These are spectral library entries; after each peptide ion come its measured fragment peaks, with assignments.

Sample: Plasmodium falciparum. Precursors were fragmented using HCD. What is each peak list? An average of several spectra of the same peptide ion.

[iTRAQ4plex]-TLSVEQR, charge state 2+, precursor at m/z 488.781
```
145.108 [10] (cleaved tag)
154.061 [3]
157.109 [4] (y1-18)
158.092 [8] (y1-17)
163.119 [3]
175.119 [10] (y1)
181.061 [2]
183.149 [2]
187.144 [2]
218.161 [8] (a1)
221.103 [2]
224.103 [2]
225.135 [3]
226.119 [2]
227.103 [2]
228.182 [2]
235.119 [3]
241.154 [2]
246.156 [5] (b1)
251.114 [3]
252.098 [4]
267.157 [5]
268.141 [4]
269.125 [3]
280.178 [2]
285.167 [5] (y2-18)
286.151 [12] (y2-17)
291.215 [19]
301.199 [2]
303.178 [40] (y2)
309.156 [2]
312.665 [4]
335.212 [2]
348.237 [3]
351.014 [6]
359.241 [4] (b2)
362.253 [5]
368.230 [3]
372.237 [3]
377.186 [2]
380.157 [5]
384.747 [2]
385.254 [2]
388.232 [3]
388.268 [2]
391.009 [2]
402.247 [3]
404.301 [4]
405.258 [5]
407.004 [11]
418.279 [2] (a3)
428.263 [19] (b3-18)
432.222 [5] (y3)
434.999 [6]
441.769 [2]
445.217 [2]
446.273 [7] (b3)
463.228 [3]
466.768 [7]
467.275 [3]
473.643 [3]
477.286 [4]
478.774 [5]
479.777 [10] (parent-18^2)
480.759 [4]
509.295 [2]
515.332 [3]
517.348 [3] (a4)
519.303 [6]
525.318 [2]
527.332 [17] (b4-18)
531.290 [11] (y4)
545.343 [3] (b4)
557.302 [2]
566.278 [3]
573.319 [3]
594.268 [7]
600.312 [2] (y5-18)
601.305 [7]
604.307 [3]
618.322 [36] (y5)
624.323 [3]
632.387 [4]
633.409 [3]
659.848 [2]
660.351 [5]
669.420 [2]
674.386 [24] (b5)
714.388 [2]
731.406 [47] (y6)
747.384 [10]
788.427 [6]
802.446 [3] (b6)
804.404 [2]
814.444 [6]
815.438 [5]
816.408 [2]
832.455 [100]
834.409 [24]
843.440 [2]
```
Certainty: 0.99

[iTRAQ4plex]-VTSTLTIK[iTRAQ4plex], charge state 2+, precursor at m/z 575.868
```
110.072 [4]
136.076 [3]
145.108 [24] (cleaved tag)
163.120 [12]
169.133 [3]
175.119 [3]
187.144 [3]
216.182 [3] (a1)
228.182 [3]
230.198 [3]
232.141 [4]
244.177 [6] (b1)
246.192 [7]
274.188 [4] (y1-17)
289.210 [4]
291.215 [100] (y1)
345.225 [9] (b2)
362.252 [3]
370.220 [5]
378.247 [16]
388.231 [3]
388.270 [4]
390.210 [3]
396.237 [4]
400.232 [4]
404.299 [49] (y2)
414.247 [11] (b3-18)
416.263 [3]
417.734 [3]
432.258 [5] (b3)
438.284 [3]
454.277 [4]
459.232 [5]
468.307 [4]
471.269 [6]
477.243 [4]
479.275 [3]
487.336 [3] (y3-18)
489.279 [6]
495.307 [5]
496.303 [7]
497.284 [23]
505.305 [4] (a4)
505.347 [71] (y3)
515.295 [22] (b4-18)
519.296 [7]
524.791 [3]
525.317 [8]
533.306 [7] (b4)
536.302 [2]
542.343 [4]
543.346 [4]
544.850 [6]
545.267 [5]
547.652 [4]
553.860 [25]
557.857 [9]
558.307 [4]
566.310 [7]
566.361 [4]
566.864 [35] (parent-18^2)
568.317 [4]
572.391 [7]
585.346 [3]
588.838 [2]
600.424 [5] (y4-18)
602.364 [4]
606.302 [3]
618.432 [42] (y4)
628.381 [16] (b5-18)
646.388 [7] (b5)
659.358 [5]
672.385 [2]
673.388 [3]
692.336 [12]
703.414 [3]
707.390 [3]
719.480 [25] (y5)
729.427 [20] (b6-18)
746.439 [3]
747.440 [8] (b6)
759.413 [4]
760.419 [4]
788.500 [3] (y6-18)
790.406 [3]
805.422 [5]
806.511 [27] (y6)
842.513 [5] (b7-18)
863.531 [3]
889.546 [5] (y7-18)
906.471 [5]
907.559 [60] (y7)
917.487 [3]
918.489 [3]
988.614 [3]
1004.523 [5]
1005.516 [10]
1005.623 [3]
1006.629 [34]
1007.520 [8]
```
Certainty: 0.99

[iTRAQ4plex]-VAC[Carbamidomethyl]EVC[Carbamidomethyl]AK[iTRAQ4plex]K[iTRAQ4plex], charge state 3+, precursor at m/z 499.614
```
110.071 [74]
129.102 [9]
133.043 [31] (imm C(cam))
136.076 [35]
141.065 [4]
143.102 [7]
143.109 [7]
143.117 [11]
145.107 [89] (cleaved tag)
145.113 [59]
156.076 [3]
171.112 [8]
175.118 [7]
183.112 [3]
201.122 [4]
204.079 [9]
215.048 [8]
216.180 [11]
216.186 [9]
221.103 [3]
228.182 [13]
232.075 [25]
244.175 [10] (b1)
246.194 [3]
250.158 [25]
260.135 [9]
262.085 [10]
267.107 [3]
270.107 [15]
282.208 [4] (y2^2)
290.080 [25]
291.214 [100] (y1)
301.198 [11]
305.674 [8]
315.212 [9] (b2)
331.143 [12] (internal-VC[Carbamidomethyl]A)
339.682 [4]
344.241 [4]
347.168 [16]
348.166 [4]
348.693 [4]
361.117 [26] (internal-AC[Carbamidomethyl]E)
362.251 [65]
384.237 [9]
389.148 [9] (internal-C[Carbamidomethyl]EV)
396.741 [3]
397.742 [22] (y4^2)
419.310 [21]
419.783 [4]
432.190 [6]
432.258 [13]
435.267 [4]
447.251 [4] (a3)
447.278 [28] (y5^2)
460.190 [11] (internal-AC[Carbamidomethyl]EV)
460.252 [30]
460.299 [7]
472.916 [3]
475.244 [13] (b3)
490.345 [11]
502.795 [9] (y6-18^2)
504.270 [11] (internal-C[Carbamidomethyl]AK[iTRAQ4plex])
511.797 [16] (y6^2)
513.281 [4]
522.279 [8]
543.288 [29]
550.292 [10]
563.410 [26] (y2)
574.348 [7]
576.292 [9]
590.815 [3]
591.315 [7]
591.813 [36] (y7^2)
605.289 [11]
607.289 [18]
610.343 [7]
626.330 [8]
627.332 [56] (y8^2)
631.364 [3]
634.449 [25] (y3)
649.363 [8]
650.376 [17]
668.362 [3]
675.860 [8]
676.367 [12]
676.865 [33]
703.354 [6] (b5)
729.400 [4]
749.444 [13]
772.376 [3]
792.479 [6]
794.479 [46] (y4)
878.483 [3]
893.547 [15] (y5)
1004.580 [7] (y6-18)
1022.591 [11] (y6)
1038.513 [7]
1109.554 [20]
1182.615 [4] (y7)
1208.627 [12]
```
Certainty: 0.99

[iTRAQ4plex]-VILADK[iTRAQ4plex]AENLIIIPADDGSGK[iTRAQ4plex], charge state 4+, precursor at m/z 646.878
```
110.071 [3]
136.076 [3]
141.102 [12] (internal-PA-28)
145.108 [10] (cleaved tag)
169.097 [9] (internal-PA)
175.119 [1]
199.181 [3] (internal-IL-28)
200.140 [1] (internal-NL-28)
211.144 [1] (internal-IP)
216.183 [4] (a1)
227.176 [1] (internal-IL)
228.134 [2] (internal-NL)
228.184 [3]
231.062 [1] (internal-DD)
244.093 [1] (internal-EN)
244.179 [9] (b1)
284.125 [10] (internal-PAD)
291.216 [17] (y1)
348.237 [19] (y2)
357.263 [8] (b2)
399.152 [7] (internal-PADD)
404.301 [2]
435.270 [10] (y3)
436.716 [4] (y8-18^2)
442.352 [1] (a3)
445.221 [1]
445.721 [24] (y8^2)
452.610 [2]
456.173 [1] (internal-PADDG)
464.809 [5] (b6^2)
470.347 [7] (b3)
474.280 [3] (y4-18)
490.285 [2]
492.291 [33] (y4)
500.327 [6] (b7^2)
541.385 [3] (b4)
550.851 [1]
563.847 [1]
564.350 [1]
564.849 [13] (b8^2)
587.329 [2] (internal-K[iTRAQ4plex]AEN)
589.307 [2] (y5-18)
607.319 [15] (y5)
607.873 [4]
613.360 [2] (b9-17^2)
620.869 [9]
621.370 [10]
621.870 [94] (b9^2)
655.903 [1]
656.412 [6] (b5)
663.413 [2]
663.915 [2]
664.415 [19]
669.409 [1] (b10-18^2)
677.411 [10]
677.913 [12]
678.412 [100] (b10^2)
700.413 [2]
702.355 [1]
704.334 [2] (y6-18)
720.957 [5]
722.346 [16] (y6)
734.456 [3]
734.955 [22] (b11^2)
773.390 [2]
775.371 [2] (y7-18)
793.383 [12] (y7)
815.440 [2]
872.424 [5] (y8-18)
886.477 [4]
889.432 [2]
890.436 [35] (y8)
999.557 [5]
1003.519 [2] (y9)
1112.647 [4]
1128.693 [1] (b8)
1211.715 [1]
1225.729 [1]
1242.733 [2] (b9)
1355.819 [3] (b10)
```
Certainty: 0.99

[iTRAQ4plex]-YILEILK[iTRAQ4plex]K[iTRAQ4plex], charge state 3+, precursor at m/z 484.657
```
136.076 [41] (imm Y)
143.102 [2]
145.109 [38] (cleaved tag)
175.119 [6]
197.129 [2]
199.181 [11] (internal-IL-28)
215.139 [6] (internal-LE-28)
227.176 [9] (internal-IL)
228.182 [6]
243.134 [14] (internal-LE)
246.193 [5]
249.160 [34]
274.188 [2] (y1-17)
277.155 [18]
280.178 [9] (a1)
282.210 [6] (y2^2)
291.215 [77] (y1)
292.178 [2]
301.200 [9]
308.173 [29] (b1)
337.749 [2]
338.752 [19] (y3^2)
348.237 [3]
356.218 [10] (internal-ILE)
386.289 [4] (internal-LK[iTRAQ4plex])
388.268 [7]
390.283 [2]
393.263 [3] (a2)
394.292 [3]
394.794 [5]
395.294 [57] (y4^2)
404.300 [13]
414.284 [5]
419.310 [17]
421.257 [19] (b2)
450.312 [2]
450.811 [14] (y5-18^2)
458.815 [3]
459.315 [3]
459.816 [30] (y5^2)
478.654 [3] (parent-18^3)
491.286 [2]
498.346 [3]
499.376 [2] (internal-ILK[iTRAQ4plex])
505.347 [3]
506.348 [6] (a3)
515.356 [6]
515.858 [9]
516.358 [85] (y6^2)
519.279 [6]
527.370 [2]
532.395 [15]
534.342 [17] (b3)
561.409 [4]
563.413 [44] (y2)
571.898 [3]
572.400 [6]
572.900 [57] (y7^2)
581.379 [5] (b7^2)
590.385 [7]
628.417 [5] (internal-EILK[iTRAQ4plex])
635.391 [3] (a4)
645.426 [3]
645.479 [14]
653.431 [7]
653.932 [12]
654.432 [100]
655.375 [5]
663.385 [29] (b4)
674.493 [4]
676.497 [36] (y3)
741.501 [6]
756.511 [3]
759.512 [4]
774.524 [9]
776.467 [7] (b5)
787.578 [2]
788.583 [2]
789.582 [22] (y4)
854.586 [2]
872.594 [2]
887.606 [14]
900.615 [6] (y5-18)
916.617 [2]
917.619 [2]
918.625 [21] (y5)
1000.691 [8]
1017.647 [3]
1031.708 [21] (y6)
1163.754 [9]
```
Certainty: 0.99